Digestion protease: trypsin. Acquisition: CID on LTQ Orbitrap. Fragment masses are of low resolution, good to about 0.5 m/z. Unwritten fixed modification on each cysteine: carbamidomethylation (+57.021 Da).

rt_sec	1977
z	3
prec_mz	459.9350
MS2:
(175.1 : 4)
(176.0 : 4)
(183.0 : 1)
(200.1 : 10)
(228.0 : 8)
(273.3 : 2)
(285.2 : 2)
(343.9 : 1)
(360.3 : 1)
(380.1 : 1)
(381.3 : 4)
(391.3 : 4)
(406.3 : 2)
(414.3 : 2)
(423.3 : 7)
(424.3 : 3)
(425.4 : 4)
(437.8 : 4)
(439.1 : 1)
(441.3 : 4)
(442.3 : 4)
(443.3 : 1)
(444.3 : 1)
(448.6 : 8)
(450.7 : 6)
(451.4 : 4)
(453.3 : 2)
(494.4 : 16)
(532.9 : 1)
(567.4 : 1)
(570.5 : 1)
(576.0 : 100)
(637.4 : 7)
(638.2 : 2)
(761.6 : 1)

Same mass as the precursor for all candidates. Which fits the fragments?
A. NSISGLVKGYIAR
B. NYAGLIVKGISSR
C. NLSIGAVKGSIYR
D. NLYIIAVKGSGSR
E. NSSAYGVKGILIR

The answer is NLYIIAVKGSGSR, option D.

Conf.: high
Annotation: 175.1 (y1), 200.1 (a2), 228.0 (b2), 381.3 (y8^2), 391.3 (b3), 437.8 (y9^2), 494.4 (y10^2), 576.0 (y11^2)